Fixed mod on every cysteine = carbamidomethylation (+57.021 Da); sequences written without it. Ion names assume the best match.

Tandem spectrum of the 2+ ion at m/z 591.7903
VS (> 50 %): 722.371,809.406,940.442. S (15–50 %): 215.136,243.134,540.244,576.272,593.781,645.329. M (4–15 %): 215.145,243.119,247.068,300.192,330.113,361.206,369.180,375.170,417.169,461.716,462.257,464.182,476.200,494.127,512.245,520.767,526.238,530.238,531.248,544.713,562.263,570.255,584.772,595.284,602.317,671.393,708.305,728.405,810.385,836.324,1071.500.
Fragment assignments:
ion	m/z
y4	462.257
y6	722.371
y7	809.406
y8	940.442
b2	243.134
y8-H2O(2+)	461.716
y9-H2O(2+)	526.238
b5-H2O	540.244
a2	215.136
Proposed sequence: LEMSPYDLSK - fairly confident
Formula: C52H83N11O18S | Calculated mass: 1181.5638 Da | Bond coverage: 4 of 9 | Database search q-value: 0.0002 | Protein: Translation initiation factor IF-1 (infA, A5FN00) | Location: 55-64 | Protein's organism: Flavobacterium johnsoniae

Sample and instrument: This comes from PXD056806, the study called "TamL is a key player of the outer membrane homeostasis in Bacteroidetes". Organism of origin: Flavobacterium johnsoniae. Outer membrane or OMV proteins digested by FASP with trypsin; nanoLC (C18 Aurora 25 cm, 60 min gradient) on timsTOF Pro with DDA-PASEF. enzyme=trypsin. The instrument used was timsTOF Pro.